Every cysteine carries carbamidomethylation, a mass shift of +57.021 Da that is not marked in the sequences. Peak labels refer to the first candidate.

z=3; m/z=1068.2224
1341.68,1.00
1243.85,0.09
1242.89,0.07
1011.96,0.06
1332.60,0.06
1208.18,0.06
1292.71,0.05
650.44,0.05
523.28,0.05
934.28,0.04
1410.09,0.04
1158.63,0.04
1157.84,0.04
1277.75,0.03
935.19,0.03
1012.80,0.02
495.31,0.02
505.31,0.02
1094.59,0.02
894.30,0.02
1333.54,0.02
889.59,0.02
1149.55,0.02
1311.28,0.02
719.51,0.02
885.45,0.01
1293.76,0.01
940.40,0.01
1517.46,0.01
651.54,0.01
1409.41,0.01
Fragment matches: 650.44 y6, 1242.89 y22(2+), 894.30 y24(3+) +PV, 523.28 b6, 719.51 b8 +PV, 889.59 b10 +AV, 505.31 b6-18, 495.31 a6, 651.54 y6+i
Proposed peptide: AVAGSHPVAVQCQEAQLVVTVHRDLFGTGR (90%)
Modified residues: only the fixed ones; Molecular formula: C138H224N44O42S; Theoretical neutral mass: 3201.6465 Da; Intensity explained: 14%; Organism: Gallus gallus; Order taken from the database: A1-H6, P7-V8, A9-V10, Q11-D24, L25-R30

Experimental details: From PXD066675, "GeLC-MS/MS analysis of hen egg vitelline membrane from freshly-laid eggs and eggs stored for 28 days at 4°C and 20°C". The origin of the sample is Gallus gallus. Conditions of this sample: strain: Lohmann Tradition laying hens; material: egg vitelline membrane; time: 28 days storage; treatment: storage at 20 °C. The digesting enzyme was trypsin. Mass spectrometer used: LTQ Orbitrap Velos. Fragments were measured at unit resolution, so match them within 0.5 m/z.